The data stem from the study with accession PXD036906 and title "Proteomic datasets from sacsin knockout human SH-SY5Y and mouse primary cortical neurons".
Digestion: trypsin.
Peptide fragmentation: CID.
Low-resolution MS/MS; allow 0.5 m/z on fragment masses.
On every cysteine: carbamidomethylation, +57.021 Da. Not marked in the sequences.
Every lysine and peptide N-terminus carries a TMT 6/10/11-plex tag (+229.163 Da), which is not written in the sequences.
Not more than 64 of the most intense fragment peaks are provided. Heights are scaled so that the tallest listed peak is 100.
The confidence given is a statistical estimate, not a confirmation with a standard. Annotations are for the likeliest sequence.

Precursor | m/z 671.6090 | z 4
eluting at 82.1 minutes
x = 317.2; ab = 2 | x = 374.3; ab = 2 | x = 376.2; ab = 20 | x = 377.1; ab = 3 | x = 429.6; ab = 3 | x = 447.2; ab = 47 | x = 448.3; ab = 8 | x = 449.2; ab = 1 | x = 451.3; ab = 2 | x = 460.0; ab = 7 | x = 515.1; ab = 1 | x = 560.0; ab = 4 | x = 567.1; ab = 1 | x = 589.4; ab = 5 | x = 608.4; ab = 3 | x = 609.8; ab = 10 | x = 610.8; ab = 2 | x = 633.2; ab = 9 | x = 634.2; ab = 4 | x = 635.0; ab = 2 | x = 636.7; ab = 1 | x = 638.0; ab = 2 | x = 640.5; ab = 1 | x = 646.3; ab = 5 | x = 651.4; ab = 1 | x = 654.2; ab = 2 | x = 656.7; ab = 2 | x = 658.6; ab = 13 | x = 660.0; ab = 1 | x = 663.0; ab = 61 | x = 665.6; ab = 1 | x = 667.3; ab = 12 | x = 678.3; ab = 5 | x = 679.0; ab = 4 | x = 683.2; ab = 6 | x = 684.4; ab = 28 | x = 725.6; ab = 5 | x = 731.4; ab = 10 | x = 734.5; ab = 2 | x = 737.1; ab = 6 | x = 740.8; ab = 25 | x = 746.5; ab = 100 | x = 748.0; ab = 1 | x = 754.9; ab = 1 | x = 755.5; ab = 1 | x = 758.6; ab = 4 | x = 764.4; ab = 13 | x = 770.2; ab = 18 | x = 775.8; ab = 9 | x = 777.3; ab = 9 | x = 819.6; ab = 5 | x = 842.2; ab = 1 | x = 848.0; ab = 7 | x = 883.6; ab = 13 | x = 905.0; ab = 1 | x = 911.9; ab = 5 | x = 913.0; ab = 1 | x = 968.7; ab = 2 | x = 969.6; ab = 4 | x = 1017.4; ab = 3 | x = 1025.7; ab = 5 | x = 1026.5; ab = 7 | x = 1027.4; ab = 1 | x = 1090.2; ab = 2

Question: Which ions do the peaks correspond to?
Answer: 376.2 (y1+), 447.2 (y2+), 633.2 (y3+), 646.3 (b3+), 609.8 (b8++), 775.8 (b11++), 819.6 (b12++), 883.6 (b14++), 911.9 (b15++), 667.3 (prec-H2O++++), 377.1 (y1+ iso1), 448.3 (y2+ iso1), 634.2 (y3+ iso1)

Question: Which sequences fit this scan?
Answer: IFRPDNFVFGQSGAGNNWAK (99%)

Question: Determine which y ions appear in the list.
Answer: y1, y2 and y3.